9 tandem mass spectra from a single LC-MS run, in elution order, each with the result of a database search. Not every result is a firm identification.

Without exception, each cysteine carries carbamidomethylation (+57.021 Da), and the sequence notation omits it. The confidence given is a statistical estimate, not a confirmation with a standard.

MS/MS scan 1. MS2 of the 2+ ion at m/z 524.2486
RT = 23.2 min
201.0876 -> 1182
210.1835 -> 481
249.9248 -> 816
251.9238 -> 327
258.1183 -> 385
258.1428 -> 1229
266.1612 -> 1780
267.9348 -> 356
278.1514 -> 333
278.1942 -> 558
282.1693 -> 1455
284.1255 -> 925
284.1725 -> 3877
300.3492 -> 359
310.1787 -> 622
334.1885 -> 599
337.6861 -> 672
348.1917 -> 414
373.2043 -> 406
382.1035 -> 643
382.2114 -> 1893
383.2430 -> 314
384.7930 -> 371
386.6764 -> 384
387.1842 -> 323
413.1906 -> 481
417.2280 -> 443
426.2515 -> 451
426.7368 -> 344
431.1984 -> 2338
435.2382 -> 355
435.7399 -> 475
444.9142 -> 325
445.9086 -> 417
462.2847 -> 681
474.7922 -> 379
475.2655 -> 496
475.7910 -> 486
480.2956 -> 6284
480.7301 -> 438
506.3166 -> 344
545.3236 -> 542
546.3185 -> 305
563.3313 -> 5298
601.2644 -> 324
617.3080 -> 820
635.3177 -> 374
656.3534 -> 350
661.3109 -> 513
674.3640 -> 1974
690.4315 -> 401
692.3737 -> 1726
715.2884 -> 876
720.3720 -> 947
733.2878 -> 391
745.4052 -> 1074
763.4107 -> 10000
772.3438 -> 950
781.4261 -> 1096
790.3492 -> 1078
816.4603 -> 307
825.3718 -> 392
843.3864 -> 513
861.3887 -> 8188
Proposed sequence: SVAET[Phospho]PVHK
Match probability: 0.99
Other candidates: n/a
PTMs: phosphorylation on T5
Species: Homo sapiens
Peak annotations:
  284.1725 y2
  383.2430 y3
  480.2956 y4
  661.3109 y5
  790.3492 y6
  861.3887 y7
  431.1984 y7^2
  480.7301 y8^2
  258.1428 b3
  387.1842 b4
  266.1612 y2-H2O
  462.2847 y4-H2O
  563.3313 y5-H3PO4
  282.1693 y5-H3PO4^2
  692.3737 y6-H3PO4
  772.3438 y6-H2O
  386.6764 y6-H2O^2
  763.4107 y7-H3PO4
  843.3864 y7-H2O
  382.2114 y7-H3PO4^2
  475.2655 precursor-H3PO4^2
  201.0876 AE internal
  334.1885 PVH internal
  382.1035 AET[Phospho] internal

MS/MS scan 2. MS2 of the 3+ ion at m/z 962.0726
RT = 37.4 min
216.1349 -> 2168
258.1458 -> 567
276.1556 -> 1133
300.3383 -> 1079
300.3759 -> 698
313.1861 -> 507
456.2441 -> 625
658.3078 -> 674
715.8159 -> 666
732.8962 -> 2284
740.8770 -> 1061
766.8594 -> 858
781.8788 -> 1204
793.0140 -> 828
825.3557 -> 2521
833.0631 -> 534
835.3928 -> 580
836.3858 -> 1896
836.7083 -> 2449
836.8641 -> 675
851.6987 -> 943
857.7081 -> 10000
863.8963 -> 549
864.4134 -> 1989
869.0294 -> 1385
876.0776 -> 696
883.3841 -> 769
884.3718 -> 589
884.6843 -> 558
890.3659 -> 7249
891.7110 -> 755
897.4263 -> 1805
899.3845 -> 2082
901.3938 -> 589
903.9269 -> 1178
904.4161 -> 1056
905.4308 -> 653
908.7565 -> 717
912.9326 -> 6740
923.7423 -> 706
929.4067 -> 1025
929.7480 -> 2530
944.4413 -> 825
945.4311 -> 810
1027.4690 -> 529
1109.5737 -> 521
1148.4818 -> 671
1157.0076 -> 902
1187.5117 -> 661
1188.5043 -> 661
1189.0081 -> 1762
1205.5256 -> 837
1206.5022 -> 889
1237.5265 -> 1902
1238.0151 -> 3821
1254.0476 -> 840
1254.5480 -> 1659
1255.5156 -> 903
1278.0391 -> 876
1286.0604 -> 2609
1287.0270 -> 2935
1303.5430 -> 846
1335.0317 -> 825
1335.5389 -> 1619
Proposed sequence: SKPPPTYES[Phospho]EEEDKCKPM[Oxidation]SYEEK
Match probability: 0.60
Other candidates: SKPPPT[Phospho]YESEEEDKCKPM[Oxidation]SYEEK 0.25
Species: Homo sapiens
Peak annotations, assuming the first:
  276.1556 y2
  899.3845 y7
  1027.4690 y8
  1187.5117 y9
  658.3078 y10^2
  715.8159 y11^2
  1335.0317 y21^2
  890.3659 y21^3
  216.1349 b2
  313.1861 b3
  258.1458 y2-H2O
  1189.0081 y19-H3PO4^2
  1237.5265 y20-H3PO4^2
  1286.0604 y21-H3PO4^2
  944.4413 b16-H3PO4^2
  929.4067 precursor-H3PO4^3
  929.7480 precursor-H3PO4^3 M+1
  1335.5389 y21^2 M+1

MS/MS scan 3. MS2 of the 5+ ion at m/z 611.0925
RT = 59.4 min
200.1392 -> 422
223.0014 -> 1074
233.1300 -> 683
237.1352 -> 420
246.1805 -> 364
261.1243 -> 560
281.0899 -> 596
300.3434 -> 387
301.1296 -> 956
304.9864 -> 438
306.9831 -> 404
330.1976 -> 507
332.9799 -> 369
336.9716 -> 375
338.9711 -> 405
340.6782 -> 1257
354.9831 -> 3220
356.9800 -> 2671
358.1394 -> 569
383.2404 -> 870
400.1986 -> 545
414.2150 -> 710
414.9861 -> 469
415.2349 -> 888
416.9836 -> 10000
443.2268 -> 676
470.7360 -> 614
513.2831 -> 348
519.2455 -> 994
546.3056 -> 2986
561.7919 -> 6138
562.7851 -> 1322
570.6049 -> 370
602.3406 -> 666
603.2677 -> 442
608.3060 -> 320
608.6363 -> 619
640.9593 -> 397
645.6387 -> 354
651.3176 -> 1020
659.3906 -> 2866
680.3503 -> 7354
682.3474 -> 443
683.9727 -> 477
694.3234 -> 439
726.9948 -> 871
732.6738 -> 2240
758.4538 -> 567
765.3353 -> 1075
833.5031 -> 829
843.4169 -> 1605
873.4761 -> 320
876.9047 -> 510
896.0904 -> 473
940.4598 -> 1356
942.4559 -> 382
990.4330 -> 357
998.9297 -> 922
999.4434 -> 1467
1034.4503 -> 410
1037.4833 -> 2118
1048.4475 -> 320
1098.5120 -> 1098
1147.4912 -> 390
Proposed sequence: KAPS[Phospho]RDEPCSSTSRPALEEDVIYHVK
Match probability: 0.30
Other candidates: KAPSRDEPCSSTS[Phospho]RPALEEDVIYHVK 0.20; KAPSRDEPCS[Phospho]STSRPALEEDVIYHVK 0.15; KAPSRDEPCSS[Phospho]TSRPALEEDVIYHVK 0.15; anything else 0.20
Peak annotations, assuming the first:
  246.1805 y2
  383.2404 y3
  546.3056 y4
  659.3906 y5
  330.1976 y5^2
  758.4538 y6
  873.4761 y7
  200.1392 b2
  603.2677 b16^3
  640.9593 b17^3
  683.9727 b18^3
  726.9948 b19^3
  1147.4912 b20^2
  765.3353 b20^3
  1037.4833 y18-NH3^2
  1098.5120 b20-H3PO4^2
  400.1986 YHV internal
  414.2150 IYH internal
  513.2831 VIYH internal

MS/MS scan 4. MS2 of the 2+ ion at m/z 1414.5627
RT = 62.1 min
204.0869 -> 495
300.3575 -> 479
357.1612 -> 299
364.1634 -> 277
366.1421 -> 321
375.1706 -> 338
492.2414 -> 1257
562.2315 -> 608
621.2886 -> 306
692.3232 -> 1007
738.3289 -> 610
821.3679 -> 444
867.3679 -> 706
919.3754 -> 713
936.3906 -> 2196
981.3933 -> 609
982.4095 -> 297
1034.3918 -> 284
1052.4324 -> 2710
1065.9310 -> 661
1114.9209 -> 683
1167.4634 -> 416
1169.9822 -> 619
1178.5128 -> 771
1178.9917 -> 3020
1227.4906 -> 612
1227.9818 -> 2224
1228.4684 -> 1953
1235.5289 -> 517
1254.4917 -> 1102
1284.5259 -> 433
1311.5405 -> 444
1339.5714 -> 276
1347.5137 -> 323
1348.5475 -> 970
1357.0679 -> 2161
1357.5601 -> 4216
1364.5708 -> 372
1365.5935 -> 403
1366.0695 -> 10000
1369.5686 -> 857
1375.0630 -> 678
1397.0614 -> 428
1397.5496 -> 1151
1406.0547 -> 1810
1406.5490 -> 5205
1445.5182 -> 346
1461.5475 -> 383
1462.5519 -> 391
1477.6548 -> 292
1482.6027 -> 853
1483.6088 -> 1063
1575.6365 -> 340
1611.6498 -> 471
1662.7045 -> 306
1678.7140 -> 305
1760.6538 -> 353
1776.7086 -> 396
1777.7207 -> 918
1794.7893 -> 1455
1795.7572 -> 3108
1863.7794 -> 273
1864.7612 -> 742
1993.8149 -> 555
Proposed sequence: CTLPEHES[Phospho]PSQDISDACEAESTER
Match probability: 0.90
Other candidates: CTLPEHESPS[Phospho]QDISDACEAESTER 0.05
PTMs: phosphorylation on S8
Species: Homo sapiens
Peak annotations, assuming the first:
  492.2414 y4
  621.2886 y5
  692.3232 y6
  821.3679 y7
  981.3933 y8
  1052.4324 y9
  1167.4634 y10
  1254.4917 y11
  1482.6027 y13
  1227.4906 y21^2
  375.1706 b3
  738.3289 b6
  867.3679 b7
  1461.5475 b12
  1776.7086 b15
  1777.7207 y16-NH3
  1863.7794 y17-H3PO4
  357.1612 b3-H2O
  936.3906 b8-H3PO4
  1678.7140 b15-H3PO4
  1406.0547 precursor-NH3^2
  364.1634 PEH internal
  1406.5490 precursor-NH3^2 M+1
  1462.5519 b12 M+1
  1483.6088 y13 M+1

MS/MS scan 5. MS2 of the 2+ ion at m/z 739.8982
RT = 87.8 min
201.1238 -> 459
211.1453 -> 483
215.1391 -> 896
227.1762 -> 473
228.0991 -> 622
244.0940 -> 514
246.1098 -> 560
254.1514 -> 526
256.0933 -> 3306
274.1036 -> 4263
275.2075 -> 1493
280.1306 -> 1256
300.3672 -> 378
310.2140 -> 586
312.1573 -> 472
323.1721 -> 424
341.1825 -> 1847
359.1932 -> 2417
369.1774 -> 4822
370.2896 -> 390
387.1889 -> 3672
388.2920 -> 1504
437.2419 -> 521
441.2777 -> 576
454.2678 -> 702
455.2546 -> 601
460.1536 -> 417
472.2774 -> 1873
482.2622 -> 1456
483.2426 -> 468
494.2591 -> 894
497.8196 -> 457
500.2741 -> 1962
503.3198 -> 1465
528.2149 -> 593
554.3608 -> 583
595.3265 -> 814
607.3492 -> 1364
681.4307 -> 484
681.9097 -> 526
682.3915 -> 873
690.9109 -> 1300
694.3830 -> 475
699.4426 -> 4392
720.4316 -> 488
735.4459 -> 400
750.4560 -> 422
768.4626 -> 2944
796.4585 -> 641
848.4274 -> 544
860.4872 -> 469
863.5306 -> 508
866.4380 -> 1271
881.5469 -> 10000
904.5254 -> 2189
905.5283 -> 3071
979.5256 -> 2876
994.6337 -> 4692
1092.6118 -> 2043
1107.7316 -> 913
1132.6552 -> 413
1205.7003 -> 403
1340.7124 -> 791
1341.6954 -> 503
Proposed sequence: SLADILDPS[Phospho]VKIK
Match probability: 0.90
Other candidates: n/a
PTMs: phosphorylation on S9
Species: Homo sapiens
Peak annotations:
  388.2920 y3
  866.4380 y7
  979.5256 y8
  1092.6118 y9
  201.1238 b2
  387.1889 b4
  500.2741 b5
  768.4626 y7-H3PO4
  848.4274 y7-H2O
  881.5469 y8-H3PO4
  441.2777 y8-H3PO4^2
  994.6337 y9-H3PO4
  497.8196 y9-H3PO4^2
  254.1514 b3-H2O
  369.1774 b4-H2O
  482.2622 b5-H2O
  359.1932 a4
  472.2774 a5
  690.9109 precursor-H3PO4^2
  227.1762 IL internal

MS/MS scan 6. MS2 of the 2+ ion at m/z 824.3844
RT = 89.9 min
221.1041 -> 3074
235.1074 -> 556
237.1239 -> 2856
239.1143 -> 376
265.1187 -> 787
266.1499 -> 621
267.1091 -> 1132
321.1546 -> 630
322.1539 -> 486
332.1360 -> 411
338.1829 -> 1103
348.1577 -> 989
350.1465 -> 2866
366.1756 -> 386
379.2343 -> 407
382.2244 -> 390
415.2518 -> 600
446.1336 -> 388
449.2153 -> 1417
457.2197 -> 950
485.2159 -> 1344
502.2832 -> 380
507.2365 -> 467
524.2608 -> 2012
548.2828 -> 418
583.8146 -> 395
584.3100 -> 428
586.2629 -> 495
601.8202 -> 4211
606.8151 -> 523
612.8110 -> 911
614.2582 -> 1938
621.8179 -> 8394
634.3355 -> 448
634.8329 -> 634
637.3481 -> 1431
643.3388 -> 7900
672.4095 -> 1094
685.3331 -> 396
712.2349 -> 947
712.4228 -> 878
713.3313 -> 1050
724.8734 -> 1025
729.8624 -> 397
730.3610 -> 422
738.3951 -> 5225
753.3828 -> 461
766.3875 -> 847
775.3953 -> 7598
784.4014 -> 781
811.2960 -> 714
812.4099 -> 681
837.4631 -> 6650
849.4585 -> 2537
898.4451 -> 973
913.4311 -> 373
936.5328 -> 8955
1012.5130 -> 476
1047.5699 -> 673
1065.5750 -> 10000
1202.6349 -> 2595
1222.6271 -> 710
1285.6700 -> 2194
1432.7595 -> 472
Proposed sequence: TYT[Phospho]HEVVTLWYR
Match probability: 0.99
Other candidates: n/a
PTMs: phosphorylation on T3
Peak annotations:
  338.1829 y2
  524.2608 y3
  637.3481 y4
  738.3951 y5
  837.4631 y6
  936.5328 y7
  1065.5750 y8
  1202.6349 y9
  601.8202 y9^2
  265.1187 b2
  446.1336 b3
  712.2349 b5
  811.2960 b6
  321.1546 y2-NH3
  507.2365 y3-NH3
  1047.5699 y8-H2O
  1285.6700 y10-H3PO4
  643.3388 y10-H3PO4^2
  724.8734 y11-H3PO4^2
  348.1577 b3-H3PO4
  485.2159 b4-H3PO4
  614.2582 b5-H3PO4
  713.3313 b6-H3PO4
  237.1239 a2
  775.3953 precursor-H3PO4^2
  239.1143 HE-CO internal
  267.1091 HE internal
  366.1756 HEV internal

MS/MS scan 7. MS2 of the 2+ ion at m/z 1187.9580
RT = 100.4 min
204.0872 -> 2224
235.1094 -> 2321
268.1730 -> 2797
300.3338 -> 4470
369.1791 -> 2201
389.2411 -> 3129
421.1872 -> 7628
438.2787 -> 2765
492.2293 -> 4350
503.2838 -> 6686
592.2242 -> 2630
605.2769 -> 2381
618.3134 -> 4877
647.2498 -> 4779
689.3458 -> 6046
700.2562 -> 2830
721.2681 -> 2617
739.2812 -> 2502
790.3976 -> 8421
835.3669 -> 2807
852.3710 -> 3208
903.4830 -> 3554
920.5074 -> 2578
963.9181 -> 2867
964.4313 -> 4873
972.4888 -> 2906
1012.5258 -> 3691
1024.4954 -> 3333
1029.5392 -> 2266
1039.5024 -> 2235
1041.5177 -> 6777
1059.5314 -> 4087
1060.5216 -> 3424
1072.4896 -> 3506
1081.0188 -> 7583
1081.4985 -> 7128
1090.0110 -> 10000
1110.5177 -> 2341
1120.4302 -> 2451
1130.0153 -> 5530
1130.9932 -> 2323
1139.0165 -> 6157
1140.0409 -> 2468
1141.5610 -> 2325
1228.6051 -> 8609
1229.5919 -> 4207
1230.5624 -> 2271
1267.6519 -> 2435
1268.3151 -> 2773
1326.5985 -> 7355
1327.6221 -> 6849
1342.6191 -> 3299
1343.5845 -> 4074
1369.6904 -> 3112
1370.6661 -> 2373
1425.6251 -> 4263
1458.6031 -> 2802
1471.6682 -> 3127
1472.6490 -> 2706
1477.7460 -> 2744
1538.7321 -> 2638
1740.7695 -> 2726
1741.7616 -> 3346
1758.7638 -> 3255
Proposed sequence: YAWAS[Phospho]EEDDASS[Phospho]LTADNLEK
Match probability: 0.85
Other candidates: YAWAS[Phospho]EEDDAS[Phospho]SLTADNLEK 0.15
PTMs: phosphorylation on S5 and phosphorylation on S12
Species: Homo sapiens
Peak annotations, assuming the first:
  389.2411 y3
  503.2838 y4
  618.3134 y5
  689.3458 y6
  790.3976 y7
  903.4830 y8
  1343.5845 y12
  1458.6031 y13
  235.1094 b2
  421.1872 b3
  492.2293 b4
  1059.5314 y10-H3PO4
  1120.4302 b10-H3PO4

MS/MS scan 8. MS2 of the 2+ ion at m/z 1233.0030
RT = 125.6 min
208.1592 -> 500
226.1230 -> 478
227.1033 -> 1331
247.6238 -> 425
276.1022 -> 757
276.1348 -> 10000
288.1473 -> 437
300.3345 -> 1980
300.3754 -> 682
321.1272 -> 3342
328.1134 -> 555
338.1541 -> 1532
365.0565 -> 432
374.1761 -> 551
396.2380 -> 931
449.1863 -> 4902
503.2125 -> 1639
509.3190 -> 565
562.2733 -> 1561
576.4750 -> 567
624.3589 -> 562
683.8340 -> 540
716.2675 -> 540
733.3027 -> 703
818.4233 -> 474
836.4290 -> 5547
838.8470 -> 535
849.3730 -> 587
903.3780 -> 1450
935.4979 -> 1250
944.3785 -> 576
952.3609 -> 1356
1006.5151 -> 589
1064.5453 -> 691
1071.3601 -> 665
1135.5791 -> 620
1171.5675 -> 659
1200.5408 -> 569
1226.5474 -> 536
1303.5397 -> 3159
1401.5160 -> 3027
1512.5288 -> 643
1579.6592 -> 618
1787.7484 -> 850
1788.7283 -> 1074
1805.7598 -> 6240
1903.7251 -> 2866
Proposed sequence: [Acetyl]-MFQIPEFEPSEQEDS[Phospho]SSAER
Match probability: 0.35
Other candidates: [Acetyl]-MFQIPEFEPSEQEDSSS[Phospho]AER 0.30; [Acetyl]-MFQIPEFEPSEQEDSS[Phospho]SAER 0.25
Species: Homo sapiens
Peak annotations, assuming the first:
  716.2675 y6
  1401.5160 y12
  1903.7251 y16
  952.3609 y16^2
  321.1272 b2
  449.1863 b3
  562.2733 b4
  733.3027 y7-H3PO4
  1071.3601 y9-NH3
  1303.5397 y12-H3PO4
  1579.6592 y14-H3PO4
  1805.7598 y16-H3PO4
  903.3780 y16-H3PO4^2
  227.1033 PE internal
  276.1348 FQ internal
  503.2125 PEFE internal

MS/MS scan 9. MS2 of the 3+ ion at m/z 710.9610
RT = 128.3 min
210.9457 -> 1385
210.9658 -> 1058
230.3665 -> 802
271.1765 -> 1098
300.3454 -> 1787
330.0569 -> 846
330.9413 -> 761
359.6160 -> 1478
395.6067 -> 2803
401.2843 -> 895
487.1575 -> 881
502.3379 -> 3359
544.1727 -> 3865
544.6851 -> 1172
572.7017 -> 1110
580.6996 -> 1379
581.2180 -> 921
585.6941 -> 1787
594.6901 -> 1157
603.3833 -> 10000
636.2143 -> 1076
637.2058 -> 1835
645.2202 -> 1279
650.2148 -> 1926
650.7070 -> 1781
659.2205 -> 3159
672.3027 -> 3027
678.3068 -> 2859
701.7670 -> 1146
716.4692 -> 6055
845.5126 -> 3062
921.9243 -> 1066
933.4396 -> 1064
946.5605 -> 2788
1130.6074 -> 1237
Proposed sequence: MDNY[Phospho]ADLS[Phospho]DTELTTLLR
Match probability: 0.85
Other candidates: anything else 0.15
PTMs: phosphorylation on Y4 and phosphorylation on S8
Species: Homo sapiens
Peak annotations:
  401.2843 y3
  502.3379 y4
  603.3833 y5
  716.4692 y6
  845.5126 y7
  946.5605 y8
  271.1765 y2-NH3
  1130.6074 y10-H3PO4
  678.3068 precursor-H3PO4^3

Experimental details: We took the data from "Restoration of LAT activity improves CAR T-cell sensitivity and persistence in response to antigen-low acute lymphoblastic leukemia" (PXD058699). Taxon: Homo sapiens. For digestion, trypsin was used. Peptides were fragmented with HCD and the spectra were recorded on Q Exactive HF-X.